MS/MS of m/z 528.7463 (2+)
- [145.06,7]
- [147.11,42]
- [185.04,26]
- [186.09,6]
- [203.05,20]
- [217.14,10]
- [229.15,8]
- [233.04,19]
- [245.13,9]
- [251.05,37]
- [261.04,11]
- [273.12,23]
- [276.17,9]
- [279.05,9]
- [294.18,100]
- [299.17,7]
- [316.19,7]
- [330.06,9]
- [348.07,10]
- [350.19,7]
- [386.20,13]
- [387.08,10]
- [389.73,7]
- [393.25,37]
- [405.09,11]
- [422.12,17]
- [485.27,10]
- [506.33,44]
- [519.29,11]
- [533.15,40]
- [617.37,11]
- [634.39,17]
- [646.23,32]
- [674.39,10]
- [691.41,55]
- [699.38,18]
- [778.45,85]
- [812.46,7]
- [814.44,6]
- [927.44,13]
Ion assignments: y1+ = 147.11, y2+ = 294.18, y3+ = 393.25, y4+ = 506.33, y5+ = 634.39, y6+ = 691.41, y7+ = 778.45, y7++ = 389.73, y8+ = 927.44, b2+ = 279.05, y2-H2O+ = 276.17, y5-NH3+ = 617.37, y6-NH3+ = 674.39, b2-H2O+ = 261.04, b3-H2O+ = 348.07, b4-H2O+ = 405.09, b5-H2O+ = 533.15, b6-H2O+ = 646.23, a2+ = 251.05, internal SG = 145.06, internal GQ = 186.09, internal SGQ = 273.12, internal GQL = 299.17, internal SGQL = 386.20, internal C(+45.99)SGQ = 422.12
Best hit: EC(+45.99)SGQLVFK
Estimated confidence: 99%
Modifications: methylthio (MMTS) blocking on C2; Calculated monoisotopic mass: 1055.4780 Da; Precursor mass error: +0.1 ppm; Bond coverage: 8 of 8; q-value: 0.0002; Precursor neutral mass: 1055.478 Da; Residues the ladder does not order: none

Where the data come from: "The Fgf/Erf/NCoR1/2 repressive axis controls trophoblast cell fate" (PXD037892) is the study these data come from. The sample was prepared from Mus musculus. The sample: strain: TSGFP trophoblast stem cell line; material: trophoblast stem cells; genotype: Tbl1x-3xFlag overexpression; treatment: PD0325901; dose: 3 µM; extract: anti-FLAG co-immunoprecipitation of nuclear extract, on-bead digest; method: Orbitrap Fusion Lumos. The protease used was trypsin. The peptide ions were fragmented by HCD.